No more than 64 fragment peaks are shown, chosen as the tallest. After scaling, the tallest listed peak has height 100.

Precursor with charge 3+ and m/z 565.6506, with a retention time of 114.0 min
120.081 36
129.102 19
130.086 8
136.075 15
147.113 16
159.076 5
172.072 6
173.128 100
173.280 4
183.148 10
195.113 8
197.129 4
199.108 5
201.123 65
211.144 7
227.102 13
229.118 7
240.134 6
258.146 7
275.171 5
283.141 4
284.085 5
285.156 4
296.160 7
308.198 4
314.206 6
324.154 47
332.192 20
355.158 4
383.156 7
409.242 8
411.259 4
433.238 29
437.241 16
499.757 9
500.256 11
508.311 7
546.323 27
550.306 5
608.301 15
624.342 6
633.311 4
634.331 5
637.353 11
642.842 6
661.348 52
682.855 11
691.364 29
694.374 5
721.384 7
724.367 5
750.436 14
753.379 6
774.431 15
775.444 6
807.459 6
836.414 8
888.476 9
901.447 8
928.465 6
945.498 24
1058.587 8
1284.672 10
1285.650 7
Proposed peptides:
1) TVLPPELGNLDLTGQK - 99%
Modifications: none
Chemical formula: C75H127N19O25
Monoisotopic mass: 1693.9251 Da
Share of listed intensity explained: 78%
Cleavages seen: 14 of 15
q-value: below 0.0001
Protein match: Ras suppressor protein 1 (RSU1, Q15404)
Protein positions: 193-208
Observed mass: 1693.930 Da
Order not shown by the fragments: T1-V2
Peak identities: {"y1": 147.11, "y2": 275.17, "y3": 332.19, "y4": 433.24, "y5": 546.32, "y6": 661.35, "y7": 774.43, "y8": 888.48, "y9": 945.50, "y10": 1058.59, "y12": 1284.67, "y12++": 642.84, "y13++": 691.36, "b2": 201.12, "b3": 314.21, "b4": 411.26, "b5": 508.31, "b6": 637.35, "b7": 750.44, "b8": 807.46, "y1-H2O": 129.10, "y1-NH3": 130.09, "y2-NH3": 258.15, "y9-NH3": 928.47, "y12-NH3++": 634.33, "y13-NH3++": 682.86, "a2": 173.13, "internal TG": 159.08, "internal GN": 172.07, "internal LP-CO": 183.15, "internal PP": 195.11, "internal PE-CO": 199.11, "internal LP": 211.14, "internal PE": 227.10, "internal LD": 229.12, "internal LGN": 285.16, "internal LPP": 308.20, "internal PPE": 324.15, "internal LPPE": 437.24, "internal PPELGN": 608.30}

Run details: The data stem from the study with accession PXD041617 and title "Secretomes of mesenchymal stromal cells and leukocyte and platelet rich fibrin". Sample from Homo sapiens. Enzyme: trypsin. The instrument in this experiment was LTQ Orbitrap Elite; ions were fragmented by HCD.